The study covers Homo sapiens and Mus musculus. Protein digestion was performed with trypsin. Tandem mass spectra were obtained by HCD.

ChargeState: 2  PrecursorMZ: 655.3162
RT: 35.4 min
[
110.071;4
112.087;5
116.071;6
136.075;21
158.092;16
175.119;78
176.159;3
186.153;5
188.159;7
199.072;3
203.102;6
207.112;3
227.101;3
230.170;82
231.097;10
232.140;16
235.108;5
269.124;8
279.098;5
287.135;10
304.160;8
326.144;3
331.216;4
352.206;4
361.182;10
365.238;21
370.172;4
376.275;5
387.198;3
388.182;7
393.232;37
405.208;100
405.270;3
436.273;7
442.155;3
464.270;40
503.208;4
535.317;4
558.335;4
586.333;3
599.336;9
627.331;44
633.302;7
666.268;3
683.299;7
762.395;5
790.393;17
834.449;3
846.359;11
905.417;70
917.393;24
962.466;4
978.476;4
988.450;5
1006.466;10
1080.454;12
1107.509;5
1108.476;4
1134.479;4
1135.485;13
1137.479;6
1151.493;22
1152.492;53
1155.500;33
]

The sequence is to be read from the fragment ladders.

Precursor: m/z 655.3162; charge: 2+; neutral mass: 1308.618 Da.

Reading the y ions from the C-terminus, with water plus a proton (19.018) as the start:
y1 175.119: +156.101 = R
y2 304.160: +129.041 = E
y3 405.208: +101.048 = T
y5 683.299: +278.091 = possibly D + Y, or F + M, or M + M(+15.99) (order not shown)
y6 846.359: +163.060 = Y
y7 917.393: +71.034 = A
Whole peptide (MH+) minus the last y ion: 392.23 = Y with the terminal +229.16

b series, read from the N-terminus, beginning at a proton (1.007):
b1 393.232: +392.225 = Y with the terminal +229.16
b2 464.270: +71.038 = A
b3 627.331: +163.061 = Y
b4 790.393: +163.062 = Y
b5 905.417: +115.024 = D
b6 1006.466: +101.049 = T
From the end of the b ladder to the whole peptide (MH+, less water): 285.15 = possibly E + R, or V + W (order not shown)

Spectrum assigned to (tmt)-YAYYDTER (calc. 1308.619 Da).

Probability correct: 0.99
Peaks accounted for:
112.087 imm. R-17
136.075 imm. Y
158.092 y1-17
175.119 y1
203.102 int TE-28
207.112 int AY-28
230.170 whole tag
231.097 int TE
235.108 int AY
279.098 int YD
287.135 y2-17
304.160 y2
365.238 a1
387.198 y3-18
388.182 y3-17
393.232 b1
405.208 y3
436.273 a2
464.270 b2
503.208 y4-17
599.336 a3
627.331 b3
666.268 y5-17
683.299 y5
762.395 a4
790.393 b4
846.359 y6
905.417 b5
917.393 y7
978.476 a6
988.450 b6-18
1006.466 b6